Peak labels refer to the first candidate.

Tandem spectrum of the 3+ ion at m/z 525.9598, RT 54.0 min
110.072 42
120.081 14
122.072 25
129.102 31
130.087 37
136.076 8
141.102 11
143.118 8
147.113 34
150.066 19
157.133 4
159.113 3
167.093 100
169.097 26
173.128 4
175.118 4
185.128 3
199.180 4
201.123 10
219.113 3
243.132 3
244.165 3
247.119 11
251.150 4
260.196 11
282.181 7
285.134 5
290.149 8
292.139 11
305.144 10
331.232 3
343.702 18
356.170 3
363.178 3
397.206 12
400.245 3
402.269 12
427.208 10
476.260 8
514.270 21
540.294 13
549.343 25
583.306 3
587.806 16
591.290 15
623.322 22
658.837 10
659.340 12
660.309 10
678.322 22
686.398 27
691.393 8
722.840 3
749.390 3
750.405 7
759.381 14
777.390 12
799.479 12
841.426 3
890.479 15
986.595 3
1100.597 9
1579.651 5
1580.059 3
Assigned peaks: {"110.07": "H immonium", "120.08": "F immonium", "129.10": "y1-H2O", "130.09": "y1-NH3", "141.10": "internal PA-CO", "147.11": "y1", "157.13": "internal AI-CO", "167.09": "a1", "169.10": "internal PA", "185.13": "internal AI", "219.11": "internal FA", "251.15": "internal IH", "260.20": "y2", "282.18": "internal PAI", "285.13": "internal HF", "290.15": "internal FAA", "292.14": "b2", "331.23": "y3", "343.70": "y6^2", "356.17": "internal HFA", "363.18": "b3", "397.21": "internal PAID", "400.25": "y7^2", "402.27": "y4", "427.21": "internal HFAA", "476.26": "b4", "514.27": "b9^2", "549.34": "y5", "583.31": "internal PAIDSV", "587.81": "b10^2", "591.29": "b5", "623.32": "b11^2", "658.84": "b12^2", "659.34": "b12^2 13C", "660.31": "b6-H2O", "678.32": "b6", "686.40": "y6", "691.39": "y13^2", "749.39": "a7", "759.38": "b7-H2O", "777.39": "b7", "799.48": "y7", "890.48": "b8", "1100.60": "y10"}
Call: [Carbamidomethyl]-HPAIDSVIHFAALK
Confidence: toss-up, 55%
Runners-up: H[Carbamidomethyl]PAIDSVIHFAALK (long shot, 35%)
Protein: UDP-glucose 4-epimerase (BJF96_g8849, A0A2J8E370) | Residues: 75-88 | Organism: Verticillium dahliae | Observed mass: 1574.858 Da

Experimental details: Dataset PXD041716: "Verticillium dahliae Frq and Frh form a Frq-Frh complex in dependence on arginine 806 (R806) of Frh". The material is from Verticillium dahliae JR2. The study tests whether the clock proteins Frq and Frh of the plant pathogenic fungus Verticillium dahliae form a complex, and whether this depends on arginine 806 of Frh. GFP pull-downs from strains expressing Frh-GFP or Frh(R806H)-GFP were compared with a wild-type control carrying free GFP, in three biological replicates. Proteins were digested with trypsin. Acquisition: HCD on Q Exactive HF.